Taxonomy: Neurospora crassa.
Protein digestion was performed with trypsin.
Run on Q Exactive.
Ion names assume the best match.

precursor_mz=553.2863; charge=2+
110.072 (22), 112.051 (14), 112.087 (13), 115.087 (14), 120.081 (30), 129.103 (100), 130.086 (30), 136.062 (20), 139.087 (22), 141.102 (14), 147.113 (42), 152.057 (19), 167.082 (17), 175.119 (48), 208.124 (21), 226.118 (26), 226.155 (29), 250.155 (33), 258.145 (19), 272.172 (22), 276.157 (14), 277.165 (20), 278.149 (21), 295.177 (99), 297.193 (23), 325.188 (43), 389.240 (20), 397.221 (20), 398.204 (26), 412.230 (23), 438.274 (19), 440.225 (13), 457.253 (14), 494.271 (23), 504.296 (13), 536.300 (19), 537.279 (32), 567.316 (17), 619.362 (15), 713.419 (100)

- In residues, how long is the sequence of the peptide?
  Its length is 10 residues.

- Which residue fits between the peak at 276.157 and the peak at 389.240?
  Gap 113.083: leucine or isoleucine (L/I), residue mass 113.084.

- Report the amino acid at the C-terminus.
  That is lysine (K).

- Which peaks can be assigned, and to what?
  y1 at 147.113, y2 at 276.157, y3 at 389.240, y7 at 713.419, y1-H2O at 129.103, y1-NH3 at 130.086, y2-H2O at 258.145, b2-H3PO4 at 167.082, b3-H3PO4 at 295.177, b7-H3PO4 at 619.362, prec-H3PO4++ at 504.296, internal PGA at 226.118, internal PGAV at 325.188, internal PGAVL at 438.274, internal PGAVLE at 567.316

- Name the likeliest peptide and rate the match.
  S(+79.97)PKPGAVLEK (near certain, 99%)